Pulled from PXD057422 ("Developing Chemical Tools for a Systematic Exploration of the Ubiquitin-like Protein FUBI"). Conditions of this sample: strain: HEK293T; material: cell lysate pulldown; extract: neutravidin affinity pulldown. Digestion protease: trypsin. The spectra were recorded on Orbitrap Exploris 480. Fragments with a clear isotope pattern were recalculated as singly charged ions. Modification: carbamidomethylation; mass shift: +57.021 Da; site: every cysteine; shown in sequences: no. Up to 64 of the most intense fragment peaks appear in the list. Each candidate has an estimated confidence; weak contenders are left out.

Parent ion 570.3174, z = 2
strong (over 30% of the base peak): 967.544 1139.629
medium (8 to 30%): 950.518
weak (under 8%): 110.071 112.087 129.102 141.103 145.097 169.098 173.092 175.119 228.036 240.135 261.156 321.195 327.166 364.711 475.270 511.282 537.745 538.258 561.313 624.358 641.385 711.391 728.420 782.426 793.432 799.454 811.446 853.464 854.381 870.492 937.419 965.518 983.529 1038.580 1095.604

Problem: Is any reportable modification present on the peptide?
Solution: Negative.

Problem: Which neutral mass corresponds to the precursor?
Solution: The m/z less the proton mass (1.00728), all multiplied by 2, is 1138.620 Da.

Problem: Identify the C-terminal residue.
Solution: Arginine (R).

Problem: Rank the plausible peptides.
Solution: TAPAASPNVRR
Match probability: 99%
Alternative assignments: none

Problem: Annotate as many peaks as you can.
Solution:
175.119 → y1
641.385 → y5
321.195 → y5++
728.420 → y6
364.711 → y6++
799.454 → y7
870.492 → y8
967.544 → y9
1038.580 → y10
173.092 → b2
965.518 → b10
624.358 → y5-NH3
711.391 → y6-NH3
782.426 → y7-NH3
853.464 → y8-NH3
950.518 → y9-NH3
475.270 → y9-H2O++
511.282 → y10-NH3++
145.097 → a2
561.313 → prec-H2O++
1139.629 → prec
141.103 → internal AP-CO
169.098 → internal AP
240.135 → internal APA
327.166 → internal PAAS
538.258 → internal PAASPN
112.087 → immonium R-NH3

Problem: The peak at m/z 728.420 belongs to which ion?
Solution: It is y6 at m/z 728.420: the last 6 residues (SPNVRR), charge 1+.

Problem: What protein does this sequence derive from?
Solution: Pyruvate carboxylase, mitochondrial (PC, P11498), residues 21 to 31.